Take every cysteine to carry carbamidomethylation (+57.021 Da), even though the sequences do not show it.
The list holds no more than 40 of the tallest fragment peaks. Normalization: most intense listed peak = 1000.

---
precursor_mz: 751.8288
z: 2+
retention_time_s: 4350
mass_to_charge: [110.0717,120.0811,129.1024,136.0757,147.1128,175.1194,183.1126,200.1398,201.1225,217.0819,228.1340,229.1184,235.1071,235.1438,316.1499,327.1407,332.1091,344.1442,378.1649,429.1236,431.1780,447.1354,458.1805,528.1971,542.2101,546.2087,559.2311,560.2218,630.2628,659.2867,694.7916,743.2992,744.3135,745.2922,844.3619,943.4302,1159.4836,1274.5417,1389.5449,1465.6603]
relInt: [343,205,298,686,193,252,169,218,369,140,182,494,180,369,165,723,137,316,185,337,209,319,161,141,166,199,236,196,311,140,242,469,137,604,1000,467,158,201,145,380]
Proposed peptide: IDDSEVVDATMHGN [confident, 99%]
Molecular formula: C60H95N17O26S; Mass error: +5.0 ppm; Cleavages seen: 11 of 13; Protein match: Histone-lysine N-methyltransferase 2A (KMT2A, Q03164); Taxon: Homo sapiens; Observed mass: 1501.643 Da; Order not fixed by the main ion series: H12-N14
Peak annotations: 110.0717 = immonium H, 201.1225 = a2, 217.0819 = int(SE), 229.1184 = b2, 316.1499 = a3, 327.1407 = y3, 332.1091 = int(DSE), 344.1442 = b3, 431.1780 = b4, 447.1354 = int(DDSE), 458.1805 = y4, 542.2101 = b5-H2O, 559.2311 = y5, 560.2218 = b5, 630.2628 = y6, 659.2867 = b6, 745.2922 = y7, 844.3619 = y8, 943.4302 = y9, 1274.5417 = y12, 1389.5449 = y13

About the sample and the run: organism=Homo sapiens. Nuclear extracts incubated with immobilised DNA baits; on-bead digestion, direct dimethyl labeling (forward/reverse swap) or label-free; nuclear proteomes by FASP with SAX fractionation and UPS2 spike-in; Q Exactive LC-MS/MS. Sample conditions: material: peripheral blood mononuclear cell nuclear extract; treatment: none (nuclear proteome); extract: nuclear extract, FASP digest; method: label-free, SAX fractionation; fraction: SAX pH 3. The experiment used HCD for fragmentation.